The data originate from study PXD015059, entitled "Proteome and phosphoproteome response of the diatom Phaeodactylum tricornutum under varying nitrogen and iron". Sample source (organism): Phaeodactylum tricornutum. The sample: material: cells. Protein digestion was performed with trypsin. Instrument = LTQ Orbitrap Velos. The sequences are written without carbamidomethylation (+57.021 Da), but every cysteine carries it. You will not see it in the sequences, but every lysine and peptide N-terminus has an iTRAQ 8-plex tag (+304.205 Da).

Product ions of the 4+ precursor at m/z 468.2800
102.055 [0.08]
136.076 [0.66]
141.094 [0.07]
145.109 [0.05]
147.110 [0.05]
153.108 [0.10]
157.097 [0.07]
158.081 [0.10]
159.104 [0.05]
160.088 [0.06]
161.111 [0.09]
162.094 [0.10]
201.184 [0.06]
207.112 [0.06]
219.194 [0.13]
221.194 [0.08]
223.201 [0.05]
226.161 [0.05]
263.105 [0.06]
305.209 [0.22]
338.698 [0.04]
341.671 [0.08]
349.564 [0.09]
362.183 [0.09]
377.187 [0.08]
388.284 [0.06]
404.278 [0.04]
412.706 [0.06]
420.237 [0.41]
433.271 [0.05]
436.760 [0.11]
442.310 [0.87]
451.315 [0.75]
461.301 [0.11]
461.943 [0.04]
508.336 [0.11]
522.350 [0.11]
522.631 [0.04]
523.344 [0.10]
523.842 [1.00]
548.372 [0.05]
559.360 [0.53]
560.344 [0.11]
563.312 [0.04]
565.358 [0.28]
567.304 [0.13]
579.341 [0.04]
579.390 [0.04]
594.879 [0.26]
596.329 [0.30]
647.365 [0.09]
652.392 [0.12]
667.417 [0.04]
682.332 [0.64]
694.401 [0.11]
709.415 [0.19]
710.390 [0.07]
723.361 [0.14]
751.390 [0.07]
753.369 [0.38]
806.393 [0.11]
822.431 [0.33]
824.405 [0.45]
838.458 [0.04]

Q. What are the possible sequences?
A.
1) DFDAAYKK (fairly confident)

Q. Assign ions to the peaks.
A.
- Imm-Y, 136.076
- y1++, 226.161
- intact tag, 305.209
- y3+++, 349.564
- b1, 420.237
- y2++, 442.310
- y1, 451.315
- y3++, 523.842
- y4++, 559.360
- b2, 567.304
- y5++, 594.879
- y6++, 652.392
- b3, 682.332
- b7++, 710.390
- b4, 753.369
- b5-H2O, 806.393
- b5, 824.405

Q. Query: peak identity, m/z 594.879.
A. The ion y5++ accounts for m/z 594.879: the last 5 residues (AAYKK), charge 2+.

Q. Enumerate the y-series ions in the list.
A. y1, y2, y3, y4, y5 and y6.